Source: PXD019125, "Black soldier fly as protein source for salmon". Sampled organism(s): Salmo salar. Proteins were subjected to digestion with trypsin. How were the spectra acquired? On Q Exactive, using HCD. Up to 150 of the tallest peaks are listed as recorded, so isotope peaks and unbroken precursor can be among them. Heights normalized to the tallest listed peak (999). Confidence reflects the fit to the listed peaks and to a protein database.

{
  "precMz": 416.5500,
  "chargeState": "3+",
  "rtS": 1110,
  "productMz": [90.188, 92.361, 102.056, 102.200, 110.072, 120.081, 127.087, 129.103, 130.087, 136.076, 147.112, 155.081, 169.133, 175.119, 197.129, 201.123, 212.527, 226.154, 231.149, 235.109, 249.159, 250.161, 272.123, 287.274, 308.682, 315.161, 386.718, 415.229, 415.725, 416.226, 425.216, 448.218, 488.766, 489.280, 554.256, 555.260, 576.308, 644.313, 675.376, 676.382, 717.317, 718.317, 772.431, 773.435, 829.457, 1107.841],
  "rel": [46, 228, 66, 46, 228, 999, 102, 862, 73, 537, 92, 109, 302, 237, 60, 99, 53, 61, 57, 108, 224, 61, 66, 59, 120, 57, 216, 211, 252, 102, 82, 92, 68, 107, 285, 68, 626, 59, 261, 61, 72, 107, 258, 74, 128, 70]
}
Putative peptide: VGDFGPVSGREK
Estimated probability: 0.99
Lower-ranked matches: none
Theoretical neutral mass: 1246.6306 Da; Mass error: -1.9 ppm; Cleavages seen: 7 of 11; Neutral mass: 1246.628 Da; Order not fixed by the main ion series: V1-D3, G9-E11
Labelled peaks: 120.081 -> F immonium; 129.103 -> a2+; 576.308 -> y5+; 169.133 -> int PV-CO; 675.376 -> y6+; 772.431 -> y7+; 386.718 -> y7++; 829.457 -> y8+; 155.081 -> int GP; 489.280 -> y4+; 127.087 -> int GP-CO; 147.112 -> y1+; 773.435 -> y7+ isotope; 130.087 -> y1-NH3+; 488.766 -> y9++; 102.056 -> E immonium; 272.123 -> b3+; 676.382 -> y6+ isotope; 197.129 -> int PV